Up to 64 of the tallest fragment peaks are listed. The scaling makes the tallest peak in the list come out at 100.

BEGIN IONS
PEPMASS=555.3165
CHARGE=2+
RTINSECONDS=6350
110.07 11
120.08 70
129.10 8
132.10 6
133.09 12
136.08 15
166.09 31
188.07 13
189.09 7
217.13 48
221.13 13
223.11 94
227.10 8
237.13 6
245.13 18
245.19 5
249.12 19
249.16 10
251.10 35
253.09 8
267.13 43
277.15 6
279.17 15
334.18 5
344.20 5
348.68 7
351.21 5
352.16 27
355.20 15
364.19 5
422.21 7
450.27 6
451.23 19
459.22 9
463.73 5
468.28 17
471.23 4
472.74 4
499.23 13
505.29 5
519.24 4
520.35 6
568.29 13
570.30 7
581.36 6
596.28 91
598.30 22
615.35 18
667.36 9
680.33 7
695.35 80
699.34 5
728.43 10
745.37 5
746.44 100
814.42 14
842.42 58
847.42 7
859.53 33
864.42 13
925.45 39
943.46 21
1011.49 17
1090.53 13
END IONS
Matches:
1) SYLPEKLFL 99%
Modified residues: none | Chemical formula: C55H84N10O14 | Precursor error: +1.4 ppm | Cleavages seen: 5 of 8 | Protein match: Acyloxyacyl hydrolase (AOAH, P28039) | Location: 71-79 | Order not shown by the fragments: S1-Y2, P4-E5, K6-L7
Annotation:
| m/z | ion |
|---|---|
| 132.10 | y1+ +L |
| 279.17 | y2+ +F |
| 520.35 | y4+ +KL |
| 746.44 | y6+ +PE |
| 859.53 | y7+ +L |
| 251.10 | b2+ +SY |
| 364.19 | b3+ +L |
| 728.43 | y6-H2O+ |
| 223.11 | a2+ |
| 355.20 | int(PEK) |
| 468.28 | int(LPEK) |
| 615.35 | int(PEKLF) |
| 120.08 | imm F |
| 136.08 | imm Y |
Likely co-fragmented peptide: PFVDHVFTF (2+, m/z 554.78): y1+ 166.09, b2+ 245.13, y2+ 267.13, b3+ 344.20, b4+ 459.22, b5+ 596.28, b6+ 695.35, b7+ 842.42, b8+ 943.46, y8+ 1011.49

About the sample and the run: The analysed material came from Homo sapiens. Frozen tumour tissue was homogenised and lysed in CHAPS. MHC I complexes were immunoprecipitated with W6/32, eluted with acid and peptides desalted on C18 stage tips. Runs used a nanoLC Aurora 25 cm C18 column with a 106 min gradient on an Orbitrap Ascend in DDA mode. Experimental condition: material: primary tumor tissue (sigmoid colon); clinical group: colon adenocarcinoma; extract: HLA class I peptides (W6/32 immunoprecipitation). Undigested sample; no protease applied. Data were collected on Orbitrap Ascend.